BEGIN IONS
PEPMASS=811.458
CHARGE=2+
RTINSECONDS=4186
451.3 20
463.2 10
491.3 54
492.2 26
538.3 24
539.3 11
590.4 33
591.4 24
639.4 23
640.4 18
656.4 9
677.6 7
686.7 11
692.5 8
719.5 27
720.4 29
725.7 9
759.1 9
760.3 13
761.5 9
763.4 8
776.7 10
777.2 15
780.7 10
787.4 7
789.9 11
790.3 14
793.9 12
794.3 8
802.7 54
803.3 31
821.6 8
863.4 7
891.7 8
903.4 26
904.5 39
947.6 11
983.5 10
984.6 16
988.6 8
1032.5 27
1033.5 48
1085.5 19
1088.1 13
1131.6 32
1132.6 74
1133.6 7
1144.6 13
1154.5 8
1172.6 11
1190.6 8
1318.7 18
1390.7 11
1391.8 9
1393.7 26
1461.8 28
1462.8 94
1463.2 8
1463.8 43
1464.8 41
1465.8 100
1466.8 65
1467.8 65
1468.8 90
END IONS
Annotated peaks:
451.3: y1
491.3: b1
538.3: y2
539.3: y2 isotope
590.4: b2
639.4: y3
719.5: b3
802.7: p-H2O++
803.3: p-NH3++
903.4: y5
983.5: b5
1032.5: y6
1131.6: y7
1154.5: b7-NH3
Sequence: (tmtpro)-WVETYTSK(tmtpro)
Probability: 0.99
PTMs: a TMTpro tag on the N-terminus and a TMTpro tag on K8 | Formula: C63[13C]14H118N12[15N]4O21 | Calculated mass: 1620.9009 Da | Protein: Lipoprotein (KY5_4690c, A0A291QDR2) | Location: 133-140 | Protein's organism: Streptomyces formicae | Measured neutral mass: 1620.901 Da

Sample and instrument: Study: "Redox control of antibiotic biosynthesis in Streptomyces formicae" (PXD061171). Material from Streptomyces formicae was analysed. Proteins were subjected to digestion with trypsin. Mass spectrometer: Orbitrap Eclipse. Fragmentation method: CID. Low-resolution MS/MS; allow 0.5 m/z on fragment masses.